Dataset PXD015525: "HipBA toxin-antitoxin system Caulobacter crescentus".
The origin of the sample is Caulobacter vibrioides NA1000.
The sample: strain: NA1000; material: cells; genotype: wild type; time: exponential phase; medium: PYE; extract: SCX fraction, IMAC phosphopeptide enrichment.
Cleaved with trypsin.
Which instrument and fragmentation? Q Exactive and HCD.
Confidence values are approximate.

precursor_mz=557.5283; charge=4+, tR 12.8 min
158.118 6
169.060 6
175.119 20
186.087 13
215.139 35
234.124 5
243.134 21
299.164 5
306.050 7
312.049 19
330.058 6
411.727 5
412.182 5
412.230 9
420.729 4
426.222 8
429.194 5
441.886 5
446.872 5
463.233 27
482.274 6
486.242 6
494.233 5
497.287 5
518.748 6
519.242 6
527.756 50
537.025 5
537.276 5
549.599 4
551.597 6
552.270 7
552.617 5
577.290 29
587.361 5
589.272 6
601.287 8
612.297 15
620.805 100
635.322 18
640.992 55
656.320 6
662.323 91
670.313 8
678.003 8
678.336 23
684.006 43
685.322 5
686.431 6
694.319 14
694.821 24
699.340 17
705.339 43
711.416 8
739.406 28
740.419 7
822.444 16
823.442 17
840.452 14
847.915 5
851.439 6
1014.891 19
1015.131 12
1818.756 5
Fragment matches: 175.119: y1 | 215.139: a2 | 243.134: b2 | 299.164: y4++ | 411.727: b8-H2O++ | 420.729: b8++ | 463.233: y7++ | 518.748: y8-H2O++ | 519.242: y8-NH3++ | 527.756: y8++ | 577.290: y9++ | 612.297: y10-NH3++ | 620.805: y10++ | 662.323: y17+++ | 678.336: b13-H2O++ | 685.322: y11-H2O++ | 694.319: y11++ | 705.339: y18+++ | 711.416: a7 | 739.406: b7 | 822.444: b8-H2O | 823.442: b8-NH3 | 840.452: b8
Putative IDs:
1. LEARPTATM[+15.9949]SVEAQERHER (very strong)
Modifications: oxidation on M9
Theoretical neutral mass: 2226.0811 Da
Share of listed intensity explained: 59%
Bond coverage: 10 of 18
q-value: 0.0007
Taxon: Caulobacter vibrioides